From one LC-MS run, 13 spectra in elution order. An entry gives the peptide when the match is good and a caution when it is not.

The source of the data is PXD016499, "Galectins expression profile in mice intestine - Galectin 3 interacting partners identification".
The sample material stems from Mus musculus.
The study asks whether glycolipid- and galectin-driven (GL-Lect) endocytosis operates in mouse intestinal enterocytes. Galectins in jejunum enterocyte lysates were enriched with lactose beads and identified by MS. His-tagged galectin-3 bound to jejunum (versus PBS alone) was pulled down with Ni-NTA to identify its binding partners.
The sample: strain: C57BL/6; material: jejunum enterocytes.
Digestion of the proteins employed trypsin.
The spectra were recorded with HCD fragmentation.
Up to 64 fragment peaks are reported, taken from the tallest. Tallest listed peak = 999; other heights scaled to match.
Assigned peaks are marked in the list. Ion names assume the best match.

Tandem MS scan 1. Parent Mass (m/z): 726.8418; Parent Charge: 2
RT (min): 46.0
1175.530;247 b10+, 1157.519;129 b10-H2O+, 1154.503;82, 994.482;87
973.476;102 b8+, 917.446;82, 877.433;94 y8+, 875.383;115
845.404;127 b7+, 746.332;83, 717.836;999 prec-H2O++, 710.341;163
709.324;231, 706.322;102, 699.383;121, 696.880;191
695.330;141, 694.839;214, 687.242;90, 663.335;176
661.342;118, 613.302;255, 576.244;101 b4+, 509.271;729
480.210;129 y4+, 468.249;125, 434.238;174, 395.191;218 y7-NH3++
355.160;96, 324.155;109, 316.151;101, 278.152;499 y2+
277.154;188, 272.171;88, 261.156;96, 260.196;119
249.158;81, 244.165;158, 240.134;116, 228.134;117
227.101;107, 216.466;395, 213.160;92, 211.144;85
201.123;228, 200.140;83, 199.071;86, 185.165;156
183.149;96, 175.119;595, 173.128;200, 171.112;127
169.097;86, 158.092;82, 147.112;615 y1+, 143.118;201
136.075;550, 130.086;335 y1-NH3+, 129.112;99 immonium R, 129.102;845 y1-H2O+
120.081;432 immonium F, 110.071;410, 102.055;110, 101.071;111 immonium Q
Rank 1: [+42.0106]-RFDDAVVQSDMK
Estimated confidence: doubtful
Observed mass: 1451.669 Da

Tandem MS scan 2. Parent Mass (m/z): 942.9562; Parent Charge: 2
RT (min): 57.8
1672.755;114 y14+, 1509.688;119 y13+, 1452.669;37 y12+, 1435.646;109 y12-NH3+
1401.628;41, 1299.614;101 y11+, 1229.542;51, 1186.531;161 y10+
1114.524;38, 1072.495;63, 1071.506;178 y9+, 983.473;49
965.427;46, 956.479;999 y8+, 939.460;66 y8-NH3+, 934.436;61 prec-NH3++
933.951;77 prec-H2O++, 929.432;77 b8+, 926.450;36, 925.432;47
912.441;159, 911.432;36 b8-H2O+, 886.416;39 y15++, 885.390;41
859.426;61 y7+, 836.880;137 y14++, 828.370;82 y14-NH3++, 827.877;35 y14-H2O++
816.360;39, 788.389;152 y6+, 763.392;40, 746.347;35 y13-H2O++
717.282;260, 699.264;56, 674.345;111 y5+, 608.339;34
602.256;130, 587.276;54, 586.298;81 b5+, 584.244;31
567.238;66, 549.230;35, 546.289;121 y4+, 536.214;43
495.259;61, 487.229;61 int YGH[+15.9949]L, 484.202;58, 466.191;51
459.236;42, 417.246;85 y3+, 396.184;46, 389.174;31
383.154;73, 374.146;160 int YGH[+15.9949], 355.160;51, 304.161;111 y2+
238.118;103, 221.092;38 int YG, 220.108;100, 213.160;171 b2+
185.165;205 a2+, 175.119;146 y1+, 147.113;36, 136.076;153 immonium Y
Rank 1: IVYGH[+15.9949]LDDPANQEIER
Estimated confidence: fairly confident
Calculated mass: 1883.9014 Da
Error: -1.9 ppm
Backbone bonds with an ion: 15 of 15
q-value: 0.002
Observed mass: 1883.898 Da

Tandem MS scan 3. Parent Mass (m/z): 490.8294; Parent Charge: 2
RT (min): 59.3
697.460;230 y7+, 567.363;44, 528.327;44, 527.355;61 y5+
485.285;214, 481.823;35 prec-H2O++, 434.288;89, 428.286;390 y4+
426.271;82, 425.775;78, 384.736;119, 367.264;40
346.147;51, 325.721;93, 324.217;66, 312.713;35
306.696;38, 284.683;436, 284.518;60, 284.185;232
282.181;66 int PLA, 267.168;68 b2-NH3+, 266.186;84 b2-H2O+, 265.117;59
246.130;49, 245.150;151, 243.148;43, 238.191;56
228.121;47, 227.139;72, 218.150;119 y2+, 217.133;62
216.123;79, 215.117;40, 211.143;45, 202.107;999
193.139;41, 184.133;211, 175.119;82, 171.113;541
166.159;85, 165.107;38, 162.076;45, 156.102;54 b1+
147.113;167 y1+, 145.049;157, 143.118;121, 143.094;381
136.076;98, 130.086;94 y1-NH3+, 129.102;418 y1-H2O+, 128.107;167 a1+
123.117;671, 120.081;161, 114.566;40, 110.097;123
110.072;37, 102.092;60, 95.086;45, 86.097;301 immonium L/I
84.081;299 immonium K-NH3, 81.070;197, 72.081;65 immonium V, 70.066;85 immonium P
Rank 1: [+42.0106]-LKGIVPLAK
Estimated confidence: leaning
Other contenders: LK[+42.0106]GIVPLAK [doubtful]
Localization is not certain.
Observed mass: 979.644 Da

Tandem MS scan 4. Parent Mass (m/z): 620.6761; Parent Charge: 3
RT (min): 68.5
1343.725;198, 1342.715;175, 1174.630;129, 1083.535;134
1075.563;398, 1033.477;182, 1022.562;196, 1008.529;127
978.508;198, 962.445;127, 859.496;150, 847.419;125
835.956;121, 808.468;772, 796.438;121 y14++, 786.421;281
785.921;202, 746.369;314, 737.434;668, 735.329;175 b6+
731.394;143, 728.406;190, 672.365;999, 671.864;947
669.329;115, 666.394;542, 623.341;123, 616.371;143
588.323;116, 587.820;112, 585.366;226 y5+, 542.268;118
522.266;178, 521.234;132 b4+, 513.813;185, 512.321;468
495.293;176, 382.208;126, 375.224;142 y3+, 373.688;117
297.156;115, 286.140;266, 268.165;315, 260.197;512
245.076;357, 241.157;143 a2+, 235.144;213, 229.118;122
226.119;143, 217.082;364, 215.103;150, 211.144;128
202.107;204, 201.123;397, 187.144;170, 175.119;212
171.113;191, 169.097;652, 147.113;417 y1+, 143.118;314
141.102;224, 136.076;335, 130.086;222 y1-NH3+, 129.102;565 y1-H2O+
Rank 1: [+26.0157]-ELHDVDLAEVKPLVEK
Estimated confidence: doubtful
Observed mass: 1859.006 Da

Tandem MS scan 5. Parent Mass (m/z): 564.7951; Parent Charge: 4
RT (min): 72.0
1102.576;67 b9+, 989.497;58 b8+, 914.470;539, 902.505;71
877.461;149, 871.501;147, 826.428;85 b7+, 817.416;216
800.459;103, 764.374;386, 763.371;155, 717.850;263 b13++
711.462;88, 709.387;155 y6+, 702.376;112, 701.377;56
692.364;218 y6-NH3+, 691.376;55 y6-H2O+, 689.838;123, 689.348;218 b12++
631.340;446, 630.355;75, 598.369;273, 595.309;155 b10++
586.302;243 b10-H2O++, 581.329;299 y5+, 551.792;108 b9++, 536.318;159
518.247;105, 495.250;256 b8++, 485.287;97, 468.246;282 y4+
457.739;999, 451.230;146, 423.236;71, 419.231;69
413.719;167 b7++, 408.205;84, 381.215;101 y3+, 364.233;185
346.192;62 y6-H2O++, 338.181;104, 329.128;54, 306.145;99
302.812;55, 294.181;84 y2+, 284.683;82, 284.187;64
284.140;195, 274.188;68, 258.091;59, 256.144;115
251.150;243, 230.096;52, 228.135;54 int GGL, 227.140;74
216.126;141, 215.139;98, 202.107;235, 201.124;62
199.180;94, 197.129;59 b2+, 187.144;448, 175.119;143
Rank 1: [+26.0157]-LGHNQLHYLSMGGLQISSFK
Estimated confidence: tentative
Observed mass: 2255.151 Da

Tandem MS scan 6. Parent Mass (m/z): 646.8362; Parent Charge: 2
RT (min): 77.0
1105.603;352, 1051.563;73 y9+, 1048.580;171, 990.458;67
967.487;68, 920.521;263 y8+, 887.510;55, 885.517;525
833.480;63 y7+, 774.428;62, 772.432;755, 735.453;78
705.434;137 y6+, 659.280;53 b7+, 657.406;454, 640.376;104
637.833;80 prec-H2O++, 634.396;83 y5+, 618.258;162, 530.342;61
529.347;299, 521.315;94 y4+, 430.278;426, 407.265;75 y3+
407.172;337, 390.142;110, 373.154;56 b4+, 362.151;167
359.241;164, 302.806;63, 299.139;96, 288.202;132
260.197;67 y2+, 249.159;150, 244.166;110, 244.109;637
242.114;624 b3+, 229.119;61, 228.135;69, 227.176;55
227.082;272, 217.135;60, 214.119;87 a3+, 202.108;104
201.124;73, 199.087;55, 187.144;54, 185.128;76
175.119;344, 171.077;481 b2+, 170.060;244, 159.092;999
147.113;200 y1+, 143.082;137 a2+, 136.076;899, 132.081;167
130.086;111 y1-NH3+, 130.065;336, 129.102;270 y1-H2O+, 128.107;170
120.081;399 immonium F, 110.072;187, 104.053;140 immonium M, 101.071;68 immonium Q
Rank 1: [+26.0157]-SGAMSQALNFIK
Estimated confidence: leaning
Observed mass: 1291.658 Da

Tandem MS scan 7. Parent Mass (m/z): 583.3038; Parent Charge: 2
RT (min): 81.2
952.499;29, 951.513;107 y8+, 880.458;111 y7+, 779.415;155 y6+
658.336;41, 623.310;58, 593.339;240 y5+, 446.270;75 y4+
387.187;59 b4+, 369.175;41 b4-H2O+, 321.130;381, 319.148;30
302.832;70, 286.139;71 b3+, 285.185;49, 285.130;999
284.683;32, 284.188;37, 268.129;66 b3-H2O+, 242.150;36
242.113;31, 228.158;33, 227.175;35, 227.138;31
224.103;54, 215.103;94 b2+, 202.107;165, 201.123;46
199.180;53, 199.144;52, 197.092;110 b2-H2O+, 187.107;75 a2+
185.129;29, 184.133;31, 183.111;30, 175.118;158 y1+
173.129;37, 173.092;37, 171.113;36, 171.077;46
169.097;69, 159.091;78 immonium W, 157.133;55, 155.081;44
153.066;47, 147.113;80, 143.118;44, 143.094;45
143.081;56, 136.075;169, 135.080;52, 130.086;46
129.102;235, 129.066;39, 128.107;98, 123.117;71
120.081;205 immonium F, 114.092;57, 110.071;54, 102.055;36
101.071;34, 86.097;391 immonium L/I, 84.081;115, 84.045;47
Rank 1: [+26.0157]-TSATWFALSR
Estimated confidence: leaning
Observed mass: 1164.593 Da

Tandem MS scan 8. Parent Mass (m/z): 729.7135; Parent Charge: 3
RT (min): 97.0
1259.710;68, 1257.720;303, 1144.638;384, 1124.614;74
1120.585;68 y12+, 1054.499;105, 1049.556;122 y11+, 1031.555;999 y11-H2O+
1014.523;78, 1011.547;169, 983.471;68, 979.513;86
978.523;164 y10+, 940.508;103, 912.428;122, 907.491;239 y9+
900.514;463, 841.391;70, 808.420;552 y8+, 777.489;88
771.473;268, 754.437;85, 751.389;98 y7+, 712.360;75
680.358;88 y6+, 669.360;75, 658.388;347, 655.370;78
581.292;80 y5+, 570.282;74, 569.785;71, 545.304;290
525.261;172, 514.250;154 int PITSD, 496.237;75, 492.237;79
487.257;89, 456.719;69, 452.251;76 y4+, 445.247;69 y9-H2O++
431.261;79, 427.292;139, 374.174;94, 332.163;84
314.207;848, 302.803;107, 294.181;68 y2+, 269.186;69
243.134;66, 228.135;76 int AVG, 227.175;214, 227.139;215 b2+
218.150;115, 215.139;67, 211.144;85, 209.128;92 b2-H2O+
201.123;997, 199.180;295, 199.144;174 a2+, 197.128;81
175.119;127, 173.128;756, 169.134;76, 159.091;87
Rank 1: [+42.0106]-LAPITSDPTEAAAVGAVEASFK
Estimated confidence: fairly confident
Calculated mass: 2186.1107 Da
Error: +3.7 ppm
Backbone bonds with an ion: 11 of 21
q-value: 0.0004
Observed mass: 2186.119 Da

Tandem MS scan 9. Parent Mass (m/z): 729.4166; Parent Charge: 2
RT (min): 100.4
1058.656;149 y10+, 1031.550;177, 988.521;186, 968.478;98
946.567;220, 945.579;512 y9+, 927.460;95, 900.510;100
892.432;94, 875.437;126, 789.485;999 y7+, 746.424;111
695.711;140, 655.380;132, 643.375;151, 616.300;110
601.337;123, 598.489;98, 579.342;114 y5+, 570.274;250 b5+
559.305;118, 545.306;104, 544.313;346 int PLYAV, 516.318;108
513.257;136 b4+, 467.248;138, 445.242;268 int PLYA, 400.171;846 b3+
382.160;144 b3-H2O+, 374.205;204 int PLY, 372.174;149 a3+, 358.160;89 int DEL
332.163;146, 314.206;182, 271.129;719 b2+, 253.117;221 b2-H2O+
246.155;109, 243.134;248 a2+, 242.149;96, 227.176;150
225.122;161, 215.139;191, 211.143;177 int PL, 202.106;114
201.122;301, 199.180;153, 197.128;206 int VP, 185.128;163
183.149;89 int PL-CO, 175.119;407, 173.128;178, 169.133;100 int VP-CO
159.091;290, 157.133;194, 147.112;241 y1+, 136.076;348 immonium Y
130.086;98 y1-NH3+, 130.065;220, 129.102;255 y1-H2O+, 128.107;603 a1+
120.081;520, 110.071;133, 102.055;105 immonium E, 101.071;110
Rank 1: [+42.0106]-LDELGVPLYAVVK
Estimated confidence: fairly confident
Calculated mass: 1456.8177 Da
Error: +0.6 ppm
Backbone bonds with an ion: 7 of 12
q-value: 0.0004
Observed mass: 1456.819 Da

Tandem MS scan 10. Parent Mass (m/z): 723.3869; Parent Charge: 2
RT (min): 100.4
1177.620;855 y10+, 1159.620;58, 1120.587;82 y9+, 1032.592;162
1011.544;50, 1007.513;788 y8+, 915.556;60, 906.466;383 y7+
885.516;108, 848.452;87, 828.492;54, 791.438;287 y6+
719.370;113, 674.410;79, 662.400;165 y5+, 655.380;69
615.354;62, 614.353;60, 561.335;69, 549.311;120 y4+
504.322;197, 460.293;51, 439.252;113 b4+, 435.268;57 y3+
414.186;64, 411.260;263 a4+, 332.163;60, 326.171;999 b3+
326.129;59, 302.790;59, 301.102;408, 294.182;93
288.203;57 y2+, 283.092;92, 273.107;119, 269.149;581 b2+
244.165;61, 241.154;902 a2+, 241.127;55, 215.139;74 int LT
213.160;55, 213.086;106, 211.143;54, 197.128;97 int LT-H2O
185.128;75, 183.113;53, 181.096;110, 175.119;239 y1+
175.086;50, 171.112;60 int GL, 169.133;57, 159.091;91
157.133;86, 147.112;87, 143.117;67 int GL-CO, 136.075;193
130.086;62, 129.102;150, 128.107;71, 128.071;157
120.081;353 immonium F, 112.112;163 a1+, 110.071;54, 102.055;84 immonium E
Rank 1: [+26.0157]-LEGLTDEINFLR
Estimated confidence: leaning
Observed mass: 1444.759 Da

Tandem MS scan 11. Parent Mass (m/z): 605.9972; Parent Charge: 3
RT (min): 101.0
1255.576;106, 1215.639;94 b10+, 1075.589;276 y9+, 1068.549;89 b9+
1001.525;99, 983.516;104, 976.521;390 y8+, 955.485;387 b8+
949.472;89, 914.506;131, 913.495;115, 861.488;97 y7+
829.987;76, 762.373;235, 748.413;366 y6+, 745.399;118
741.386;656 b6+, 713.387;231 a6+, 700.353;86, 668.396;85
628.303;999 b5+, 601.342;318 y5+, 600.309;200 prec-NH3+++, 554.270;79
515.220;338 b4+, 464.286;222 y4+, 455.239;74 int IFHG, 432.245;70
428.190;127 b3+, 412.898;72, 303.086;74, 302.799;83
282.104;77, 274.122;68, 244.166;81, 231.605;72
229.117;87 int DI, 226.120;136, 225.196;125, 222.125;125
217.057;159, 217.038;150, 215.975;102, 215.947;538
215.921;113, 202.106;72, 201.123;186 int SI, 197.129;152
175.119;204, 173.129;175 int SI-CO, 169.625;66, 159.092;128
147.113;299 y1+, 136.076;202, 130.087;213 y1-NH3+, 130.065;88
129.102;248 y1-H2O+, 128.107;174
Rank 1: [+42.0106]-RNDSIIVDIFHGLFK
Estimated confidence: leaning
Observed mass: 1814.970 Da

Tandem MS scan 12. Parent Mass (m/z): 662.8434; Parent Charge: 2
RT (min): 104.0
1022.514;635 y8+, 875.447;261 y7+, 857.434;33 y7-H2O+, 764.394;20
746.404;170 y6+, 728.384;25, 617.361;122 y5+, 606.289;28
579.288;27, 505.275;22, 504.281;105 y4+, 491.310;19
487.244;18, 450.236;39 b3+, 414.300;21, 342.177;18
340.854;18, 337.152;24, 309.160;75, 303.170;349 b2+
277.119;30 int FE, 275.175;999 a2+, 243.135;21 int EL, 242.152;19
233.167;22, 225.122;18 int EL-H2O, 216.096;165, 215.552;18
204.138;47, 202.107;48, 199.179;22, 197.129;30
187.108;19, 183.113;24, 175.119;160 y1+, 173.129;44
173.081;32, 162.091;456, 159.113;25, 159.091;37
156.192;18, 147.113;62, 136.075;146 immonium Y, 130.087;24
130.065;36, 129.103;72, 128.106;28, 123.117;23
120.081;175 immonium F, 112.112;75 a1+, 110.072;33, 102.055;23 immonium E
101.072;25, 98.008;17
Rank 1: [+26.0157]-LYFEELSLER
Estimated confidence: fairly confident
Calculated mass: 1323.6711 Da
Error: +0.9 ppm
Backbone bonds with an ion: 6 of 9
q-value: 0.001
Observed mass: 1323.672 Da

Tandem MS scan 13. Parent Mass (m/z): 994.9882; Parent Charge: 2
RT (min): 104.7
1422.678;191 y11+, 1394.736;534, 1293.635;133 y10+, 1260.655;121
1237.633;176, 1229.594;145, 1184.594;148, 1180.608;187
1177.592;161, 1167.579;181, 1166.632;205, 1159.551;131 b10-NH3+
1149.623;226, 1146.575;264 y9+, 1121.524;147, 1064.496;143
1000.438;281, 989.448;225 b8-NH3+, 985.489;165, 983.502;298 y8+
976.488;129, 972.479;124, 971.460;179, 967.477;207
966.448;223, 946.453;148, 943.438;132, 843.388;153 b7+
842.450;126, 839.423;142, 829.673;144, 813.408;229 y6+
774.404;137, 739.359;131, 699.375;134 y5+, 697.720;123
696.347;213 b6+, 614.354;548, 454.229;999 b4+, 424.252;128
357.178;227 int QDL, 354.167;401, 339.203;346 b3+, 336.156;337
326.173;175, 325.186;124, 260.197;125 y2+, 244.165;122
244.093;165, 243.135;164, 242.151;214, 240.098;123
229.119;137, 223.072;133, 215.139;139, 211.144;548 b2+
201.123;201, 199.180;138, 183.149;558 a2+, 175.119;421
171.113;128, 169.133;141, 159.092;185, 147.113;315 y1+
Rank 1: [+26.0157]-IAQDLEM[+15.9949]YGINYFEIK
Estimated confidence: fairly confident
Calculated mass: 1987.9601 Da
Error: +0.9 ppm
Backbone bonds with an ion: 11 of 15
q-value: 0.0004
Observed mass: 1987.962 Da